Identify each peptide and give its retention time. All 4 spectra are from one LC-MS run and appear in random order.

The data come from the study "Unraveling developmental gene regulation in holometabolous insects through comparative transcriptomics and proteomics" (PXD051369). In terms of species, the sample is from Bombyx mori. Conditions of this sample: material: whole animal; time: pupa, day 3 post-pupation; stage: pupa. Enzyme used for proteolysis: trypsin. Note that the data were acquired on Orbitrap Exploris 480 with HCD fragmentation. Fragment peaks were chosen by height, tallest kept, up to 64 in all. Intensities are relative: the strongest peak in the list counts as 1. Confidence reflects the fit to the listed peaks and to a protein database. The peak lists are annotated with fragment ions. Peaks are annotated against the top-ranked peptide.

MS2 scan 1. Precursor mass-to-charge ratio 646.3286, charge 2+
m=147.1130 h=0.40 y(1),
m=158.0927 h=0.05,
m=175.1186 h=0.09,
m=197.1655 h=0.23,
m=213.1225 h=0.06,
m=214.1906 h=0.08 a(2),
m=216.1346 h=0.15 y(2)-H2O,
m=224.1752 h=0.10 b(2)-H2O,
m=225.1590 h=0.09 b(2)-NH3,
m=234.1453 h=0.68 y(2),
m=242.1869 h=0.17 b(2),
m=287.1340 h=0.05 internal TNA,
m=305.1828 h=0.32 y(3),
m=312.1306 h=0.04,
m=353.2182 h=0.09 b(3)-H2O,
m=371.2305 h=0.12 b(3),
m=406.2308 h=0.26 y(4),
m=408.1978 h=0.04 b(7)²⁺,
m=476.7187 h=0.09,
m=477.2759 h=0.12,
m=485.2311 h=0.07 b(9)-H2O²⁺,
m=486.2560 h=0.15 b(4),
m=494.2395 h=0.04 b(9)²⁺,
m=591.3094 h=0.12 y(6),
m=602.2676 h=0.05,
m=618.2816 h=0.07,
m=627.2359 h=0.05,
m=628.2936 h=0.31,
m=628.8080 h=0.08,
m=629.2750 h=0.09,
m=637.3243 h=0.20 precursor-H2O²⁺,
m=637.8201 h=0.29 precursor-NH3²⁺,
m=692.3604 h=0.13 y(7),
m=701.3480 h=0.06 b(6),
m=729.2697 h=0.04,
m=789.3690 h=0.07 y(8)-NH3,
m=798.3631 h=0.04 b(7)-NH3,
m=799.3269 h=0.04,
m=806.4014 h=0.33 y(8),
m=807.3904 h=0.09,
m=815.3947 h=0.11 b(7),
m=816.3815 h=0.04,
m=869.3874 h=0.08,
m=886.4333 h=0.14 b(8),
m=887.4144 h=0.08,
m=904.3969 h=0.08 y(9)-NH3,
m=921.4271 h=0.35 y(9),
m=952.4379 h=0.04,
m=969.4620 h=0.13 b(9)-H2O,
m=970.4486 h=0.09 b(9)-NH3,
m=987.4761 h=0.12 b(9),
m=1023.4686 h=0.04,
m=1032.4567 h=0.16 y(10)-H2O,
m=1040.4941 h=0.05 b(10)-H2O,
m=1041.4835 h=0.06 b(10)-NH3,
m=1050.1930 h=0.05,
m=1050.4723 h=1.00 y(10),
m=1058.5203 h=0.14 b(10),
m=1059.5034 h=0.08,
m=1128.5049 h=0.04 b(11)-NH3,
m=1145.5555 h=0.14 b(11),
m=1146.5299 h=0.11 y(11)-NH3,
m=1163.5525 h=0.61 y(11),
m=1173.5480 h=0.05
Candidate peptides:
1. KLEN[+0.9840]NTNATASK (confidence 95%)
RT (min): 19.4

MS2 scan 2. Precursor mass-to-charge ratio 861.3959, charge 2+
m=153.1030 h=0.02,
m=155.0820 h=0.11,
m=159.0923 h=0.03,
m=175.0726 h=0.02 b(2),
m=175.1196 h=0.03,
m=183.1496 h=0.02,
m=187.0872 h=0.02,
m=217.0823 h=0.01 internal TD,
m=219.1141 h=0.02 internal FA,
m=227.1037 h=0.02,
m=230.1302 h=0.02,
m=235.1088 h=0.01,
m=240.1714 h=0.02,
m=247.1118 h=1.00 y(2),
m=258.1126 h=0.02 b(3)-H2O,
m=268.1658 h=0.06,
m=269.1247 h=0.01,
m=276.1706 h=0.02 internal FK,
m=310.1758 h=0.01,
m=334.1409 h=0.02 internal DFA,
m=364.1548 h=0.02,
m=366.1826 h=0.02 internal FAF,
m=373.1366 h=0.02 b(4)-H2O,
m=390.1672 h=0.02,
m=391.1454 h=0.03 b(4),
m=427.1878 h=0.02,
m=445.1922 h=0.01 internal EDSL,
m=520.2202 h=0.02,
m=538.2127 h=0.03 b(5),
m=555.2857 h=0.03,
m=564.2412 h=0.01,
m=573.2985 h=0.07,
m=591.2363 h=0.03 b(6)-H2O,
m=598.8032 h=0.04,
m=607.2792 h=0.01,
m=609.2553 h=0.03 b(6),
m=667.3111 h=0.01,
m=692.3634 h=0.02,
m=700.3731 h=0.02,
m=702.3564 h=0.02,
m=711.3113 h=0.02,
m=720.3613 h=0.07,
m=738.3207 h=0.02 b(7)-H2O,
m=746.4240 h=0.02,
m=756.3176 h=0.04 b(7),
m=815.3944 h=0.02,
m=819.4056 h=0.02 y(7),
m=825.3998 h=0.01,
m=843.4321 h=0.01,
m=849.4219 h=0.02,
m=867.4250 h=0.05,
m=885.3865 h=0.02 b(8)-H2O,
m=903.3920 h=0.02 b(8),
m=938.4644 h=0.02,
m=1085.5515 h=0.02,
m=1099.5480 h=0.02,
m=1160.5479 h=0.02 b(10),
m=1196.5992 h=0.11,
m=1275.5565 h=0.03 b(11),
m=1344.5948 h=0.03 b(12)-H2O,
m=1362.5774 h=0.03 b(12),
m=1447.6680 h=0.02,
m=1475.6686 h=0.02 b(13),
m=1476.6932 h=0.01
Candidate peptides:
1. SSTDFAFFKEDSLPM (confidence 99%)
RT (min): 108.8

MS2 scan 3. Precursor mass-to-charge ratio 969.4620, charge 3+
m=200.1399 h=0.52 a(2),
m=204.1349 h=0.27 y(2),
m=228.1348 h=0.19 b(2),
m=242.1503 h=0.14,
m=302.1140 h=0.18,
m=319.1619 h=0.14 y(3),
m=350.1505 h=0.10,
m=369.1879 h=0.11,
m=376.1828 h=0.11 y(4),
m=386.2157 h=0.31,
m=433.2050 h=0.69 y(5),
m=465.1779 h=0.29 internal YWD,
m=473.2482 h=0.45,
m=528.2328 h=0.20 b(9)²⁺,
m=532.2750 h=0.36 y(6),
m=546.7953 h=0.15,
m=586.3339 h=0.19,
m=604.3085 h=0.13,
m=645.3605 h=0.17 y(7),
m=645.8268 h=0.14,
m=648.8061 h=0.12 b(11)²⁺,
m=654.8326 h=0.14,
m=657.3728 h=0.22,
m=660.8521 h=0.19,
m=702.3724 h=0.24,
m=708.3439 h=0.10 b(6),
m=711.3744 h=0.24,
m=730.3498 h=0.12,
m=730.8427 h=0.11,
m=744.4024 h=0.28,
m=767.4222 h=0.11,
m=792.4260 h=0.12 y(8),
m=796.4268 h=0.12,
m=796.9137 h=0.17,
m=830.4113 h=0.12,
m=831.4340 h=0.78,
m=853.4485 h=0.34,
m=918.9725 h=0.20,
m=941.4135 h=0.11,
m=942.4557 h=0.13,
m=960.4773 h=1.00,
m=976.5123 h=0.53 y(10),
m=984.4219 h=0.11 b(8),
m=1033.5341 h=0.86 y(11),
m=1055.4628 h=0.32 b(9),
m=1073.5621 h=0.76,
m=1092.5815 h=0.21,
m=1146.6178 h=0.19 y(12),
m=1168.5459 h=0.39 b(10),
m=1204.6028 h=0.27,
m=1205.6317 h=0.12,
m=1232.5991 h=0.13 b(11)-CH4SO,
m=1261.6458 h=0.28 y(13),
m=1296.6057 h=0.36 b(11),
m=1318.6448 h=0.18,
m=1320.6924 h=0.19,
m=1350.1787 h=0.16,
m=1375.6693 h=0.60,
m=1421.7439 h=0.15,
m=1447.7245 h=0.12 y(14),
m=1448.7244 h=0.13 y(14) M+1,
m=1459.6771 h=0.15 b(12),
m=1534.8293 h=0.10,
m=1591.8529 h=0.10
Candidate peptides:
1. NIQTNHM[+15.9949]EALQYWDIGPSFLVGGN[+0.9840]GK (confidence 98%)
RT (min): 108.6

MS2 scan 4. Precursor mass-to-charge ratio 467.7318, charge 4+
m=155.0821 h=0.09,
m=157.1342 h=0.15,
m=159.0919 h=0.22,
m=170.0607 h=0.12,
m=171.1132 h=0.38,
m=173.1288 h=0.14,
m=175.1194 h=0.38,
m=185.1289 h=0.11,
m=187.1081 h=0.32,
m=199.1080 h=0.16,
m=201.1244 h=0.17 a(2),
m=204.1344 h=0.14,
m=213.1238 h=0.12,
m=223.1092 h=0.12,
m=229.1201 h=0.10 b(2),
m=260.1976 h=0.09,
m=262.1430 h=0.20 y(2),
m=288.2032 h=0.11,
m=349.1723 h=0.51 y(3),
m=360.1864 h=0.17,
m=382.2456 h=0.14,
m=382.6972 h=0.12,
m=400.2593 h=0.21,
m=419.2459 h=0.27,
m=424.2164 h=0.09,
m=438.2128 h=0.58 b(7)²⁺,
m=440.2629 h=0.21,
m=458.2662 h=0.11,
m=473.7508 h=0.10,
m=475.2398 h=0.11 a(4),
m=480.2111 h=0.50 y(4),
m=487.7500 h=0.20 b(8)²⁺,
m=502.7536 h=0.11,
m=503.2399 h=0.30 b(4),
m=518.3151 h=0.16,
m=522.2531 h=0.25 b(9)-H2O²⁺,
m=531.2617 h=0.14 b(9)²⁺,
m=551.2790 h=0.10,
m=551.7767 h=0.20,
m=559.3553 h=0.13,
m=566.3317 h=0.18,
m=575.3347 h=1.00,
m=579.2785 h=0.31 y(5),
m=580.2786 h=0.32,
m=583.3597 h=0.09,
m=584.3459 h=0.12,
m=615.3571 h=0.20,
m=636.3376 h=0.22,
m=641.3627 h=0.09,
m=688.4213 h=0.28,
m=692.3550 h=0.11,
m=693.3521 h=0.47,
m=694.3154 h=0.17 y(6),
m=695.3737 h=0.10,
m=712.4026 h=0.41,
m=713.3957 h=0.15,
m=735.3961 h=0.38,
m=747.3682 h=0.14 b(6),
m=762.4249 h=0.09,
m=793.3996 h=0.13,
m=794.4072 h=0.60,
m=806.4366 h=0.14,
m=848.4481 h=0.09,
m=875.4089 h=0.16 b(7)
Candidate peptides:
1. LN[+0.9840]HHPFQVSIDVMSDK (confidence 95%)
RT (min): 76.7